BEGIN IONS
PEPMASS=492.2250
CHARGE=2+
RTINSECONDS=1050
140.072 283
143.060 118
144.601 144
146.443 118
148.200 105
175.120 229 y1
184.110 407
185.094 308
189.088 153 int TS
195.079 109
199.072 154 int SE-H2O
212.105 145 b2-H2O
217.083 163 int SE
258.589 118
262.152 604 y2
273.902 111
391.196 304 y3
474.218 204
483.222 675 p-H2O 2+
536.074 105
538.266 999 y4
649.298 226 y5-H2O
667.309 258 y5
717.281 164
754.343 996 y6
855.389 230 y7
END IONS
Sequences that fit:
* QTSEFESR [0.99]
Modifications: none; Elemental formula: C40H62N12O17; Mass error: -0.1 ppm; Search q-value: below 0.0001; Source protein: [histone H3]-trimethyl-L-lysine(4) demethylase (LOC113495873, A0A7E5VQQ5); Taxon: Trichoplusia ni; Order not fixed by the main ion series: none

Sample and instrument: The sample was prepared from Trichoplusia ni. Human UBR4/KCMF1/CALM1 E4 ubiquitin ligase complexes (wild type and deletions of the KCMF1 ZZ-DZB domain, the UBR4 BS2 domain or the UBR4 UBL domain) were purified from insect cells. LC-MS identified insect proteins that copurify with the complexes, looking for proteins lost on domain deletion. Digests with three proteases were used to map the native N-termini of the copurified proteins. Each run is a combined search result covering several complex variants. Experimental condition: strain: High Five cells; material: purified recombinant human UBR4/KCMF1/CALM1 complex with copurified insect proteins; extract: HisTrap affinity and size-exclusion purification. Protease used: trypsin. Spectra were recorded on Orbitrap Exploris 480 using HCD fragmentation.